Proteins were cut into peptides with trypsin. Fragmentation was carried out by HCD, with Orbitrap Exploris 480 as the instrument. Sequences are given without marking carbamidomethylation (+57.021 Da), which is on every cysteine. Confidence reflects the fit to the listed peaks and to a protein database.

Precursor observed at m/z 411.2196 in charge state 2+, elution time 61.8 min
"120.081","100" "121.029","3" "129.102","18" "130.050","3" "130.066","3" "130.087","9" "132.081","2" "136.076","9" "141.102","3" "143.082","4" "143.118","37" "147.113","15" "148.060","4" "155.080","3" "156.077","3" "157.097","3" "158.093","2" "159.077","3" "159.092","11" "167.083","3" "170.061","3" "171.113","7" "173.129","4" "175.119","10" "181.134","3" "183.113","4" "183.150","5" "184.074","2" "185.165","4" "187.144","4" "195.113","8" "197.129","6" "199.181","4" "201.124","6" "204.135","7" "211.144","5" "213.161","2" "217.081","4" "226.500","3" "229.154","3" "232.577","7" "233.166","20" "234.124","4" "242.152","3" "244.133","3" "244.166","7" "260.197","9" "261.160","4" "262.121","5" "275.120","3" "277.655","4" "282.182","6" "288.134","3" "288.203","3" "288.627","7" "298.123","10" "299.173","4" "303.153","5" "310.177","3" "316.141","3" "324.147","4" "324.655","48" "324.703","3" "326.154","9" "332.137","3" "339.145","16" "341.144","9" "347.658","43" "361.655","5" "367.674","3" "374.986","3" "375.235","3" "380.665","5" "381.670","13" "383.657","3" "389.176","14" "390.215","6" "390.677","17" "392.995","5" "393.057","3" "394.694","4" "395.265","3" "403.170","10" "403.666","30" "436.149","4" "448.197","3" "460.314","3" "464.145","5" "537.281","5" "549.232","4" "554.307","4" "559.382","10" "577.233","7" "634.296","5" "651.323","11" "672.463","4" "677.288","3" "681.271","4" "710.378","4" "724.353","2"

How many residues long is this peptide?
Length: 7 residues.

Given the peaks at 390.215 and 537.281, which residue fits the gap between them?
The interval measures 147.066 and matches phenylalanine (F), residue mass 147.068.

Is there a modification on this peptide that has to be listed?
No.

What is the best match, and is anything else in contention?
GINFWGK
Match confidence: 95%

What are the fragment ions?
120.081,imm F
129.102,y1-H2O
130.087,y1-NH3
143.118,a2
147.113,y1
159.092,imm W
171.113,b2
204.135,y2
390.215,y3
448.197,int. NFW
537.281,y4
634.296,y5-NH3
651.323,y5

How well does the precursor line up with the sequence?
The expected m/z is 411.2189, making the error +1.8 ppm.

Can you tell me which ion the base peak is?
The peak at m/z 120.081 belongs to imm F, i.e. the immonium ion of phenylalanine.

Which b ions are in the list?
b2.